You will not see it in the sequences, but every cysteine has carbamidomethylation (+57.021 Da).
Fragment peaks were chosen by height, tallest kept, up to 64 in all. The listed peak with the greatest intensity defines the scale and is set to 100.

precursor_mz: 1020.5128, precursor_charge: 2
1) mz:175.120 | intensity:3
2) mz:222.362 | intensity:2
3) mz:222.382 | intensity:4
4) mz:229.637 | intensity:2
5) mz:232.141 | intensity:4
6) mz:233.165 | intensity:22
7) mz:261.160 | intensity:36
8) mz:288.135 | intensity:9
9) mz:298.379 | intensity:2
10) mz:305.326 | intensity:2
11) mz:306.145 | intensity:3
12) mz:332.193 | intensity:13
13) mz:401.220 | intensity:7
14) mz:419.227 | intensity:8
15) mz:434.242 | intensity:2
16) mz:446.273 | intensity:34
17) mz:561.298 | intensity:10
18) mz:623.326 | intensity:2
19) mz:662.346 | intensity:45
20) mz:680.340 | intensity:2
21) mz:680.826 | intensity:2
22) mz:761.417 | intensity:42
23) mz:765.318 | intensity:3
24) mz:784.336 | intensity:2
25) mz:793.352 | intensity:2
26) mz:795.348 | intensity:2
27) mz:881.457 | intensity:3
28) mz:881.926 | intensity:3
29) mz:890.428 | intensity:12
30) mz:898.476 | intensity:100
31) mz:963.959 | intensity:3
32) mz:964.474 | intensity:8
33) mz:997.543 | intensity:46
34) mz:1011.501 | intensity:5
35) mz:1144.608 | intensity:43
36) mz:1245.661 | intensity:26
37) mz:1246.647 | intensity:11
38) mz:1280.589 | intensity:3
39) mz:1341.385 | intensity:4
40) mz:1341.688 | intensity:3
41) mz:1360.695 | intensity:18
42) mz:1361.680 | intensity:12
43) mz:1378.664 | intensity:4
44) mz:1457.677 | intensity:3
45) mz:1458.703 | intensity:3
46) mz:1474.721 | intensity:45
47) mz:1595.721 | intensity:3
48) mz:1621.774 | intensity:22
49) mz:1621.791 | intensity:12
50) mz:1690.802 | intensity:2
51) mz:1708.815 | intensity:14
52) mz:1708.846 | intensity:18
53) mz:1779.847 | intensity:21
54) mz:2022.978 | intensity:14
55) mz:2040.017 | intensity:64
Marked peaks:
- y1, 175.12
- y2, 232.14
- y4, 446.27
- y5, 561.30
- y6, 662.35
- y7, 761.42
- y8, 898.48
- y9, 997.54
- y10, 1144.61
- y11, 1245.66
- y11^2, 623.33
- y12, 1360.70
- y13, 1474.72
- y14, 1621.79
- y15, 1708.82
- y16, 1779.85
- y16^2, 890.43
- y17^2, 963.96
- b2, 261.16
- b3, 332.19
- b4, 419.23
- b6, 680.34
- b12, 1378.66
- y8-NH3, 881.46
- y13-NH3, 1457.68
- y16-NH3^2, 881.93
- b4-H2O, 401.22
- b12-H2O^2, 680.83
- b15-NH3, 1690.80
- a2, 233.17
- precursor-H2O^2, 1011.50
- precursor, 2040.02
- FAS-H2O internal, 288.14
- FAS internal, 306.15
Top hit: IFASFNDTFVHVTDLTGR - high, 99%
Chemical formula: C93H138N24O28; Calculated mass: 2039.0112 Da; Error: -0.1 ppm; Share of listed intensity explained: 84%; Cleavages seen: 16 of 17; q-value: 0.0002; Protein: 40S ribosomal protein S14 (BJF96_g1594, A0A2J8EM92); Protein positions: 33-50; Protein's organism: Verticillium dahliae; Order not shown by the fragments: L15-T16

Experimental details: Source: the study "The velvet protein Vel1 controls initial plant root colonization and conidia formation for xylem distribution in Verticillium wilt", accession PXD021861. The sample material stems from Verticillium dahliae JR2. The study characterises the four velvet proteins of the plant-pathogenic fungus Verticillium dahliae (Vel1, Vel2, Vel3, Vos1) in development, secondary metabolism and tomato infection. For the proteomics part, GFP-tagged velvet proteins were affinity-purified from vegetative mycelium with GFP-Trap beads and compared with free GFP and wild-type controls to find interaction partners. Proteins were cut into peptides with trypsin. The measurements were made on Q Exactive HF. The peak lists were processed by MaxQuant, which moves fragments of known charge to their 1+ m/z.